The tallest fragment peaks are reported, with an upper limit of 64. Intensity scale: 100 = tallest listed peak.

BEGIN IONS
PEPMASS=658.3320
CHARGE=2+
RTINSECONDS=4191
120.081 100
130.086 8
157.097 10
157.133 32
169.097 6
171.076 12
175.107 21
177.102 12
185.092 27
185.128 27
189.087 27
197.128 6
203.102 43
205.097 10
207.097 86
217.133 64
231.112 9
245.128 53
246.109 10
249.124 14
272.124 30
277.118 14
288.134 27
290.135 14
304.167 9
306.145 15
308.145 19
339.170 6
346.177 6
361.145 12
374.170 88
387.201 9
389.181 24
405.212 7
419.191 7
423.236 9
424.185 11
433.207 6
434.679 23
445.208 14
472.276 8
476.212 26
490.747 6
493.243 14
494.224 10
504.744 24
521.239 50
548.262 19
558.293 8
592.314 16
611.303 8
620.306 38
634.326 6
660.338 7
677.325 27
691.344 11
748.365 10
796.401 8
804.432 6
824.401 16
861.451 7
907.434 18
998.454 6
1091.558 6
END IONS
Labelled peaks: 207.097 y2 +TS; 308.145 y3 +T; 611.303 y6 +VGF; 185.128 b2 +IA; 558.293 b5 +PFE; 804.432 b7 +FV; 861.451 b8 +G; 189.087 y2-H2O; 290.135 y3-H2O; 494.224 y5-H2O; 1091.558 b10-H2O; 157.133 a2; 288.134 internal GFT-H2O; 304.167 internal FVG; 306.145 internal GFT; 374.170 internal PFE; 405.212 internal VGFT; 424.185 internal FEF; 433.207 internal EFVG; 445.208 internal APFE; 521.239 internal PFEF; 620.306 internal PFEFV; 677.325 internal PFEFVG; 120.081 imm(F)
Sequences that fit:
1. IAPFEFVGFTTS	confident
Molecular formula: C64H90N12O18 | Bond coverage: 7 of 11 | Peptide ends: one end was not made by the enzyme

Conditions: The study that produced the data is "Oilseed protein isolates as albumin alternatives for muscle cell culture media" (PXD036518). The sample: organism: Brassica napus; material: rapeseed protein isolate; extract: alkaline extraction, acid precipitation, soluble at pH 7.2, ultrafiltration 3 kDa. Proteolytic enzyme: trypsin. The peptide ions were fragmented by HCD; the mass spectrometer was Orbitrap Exploris 480.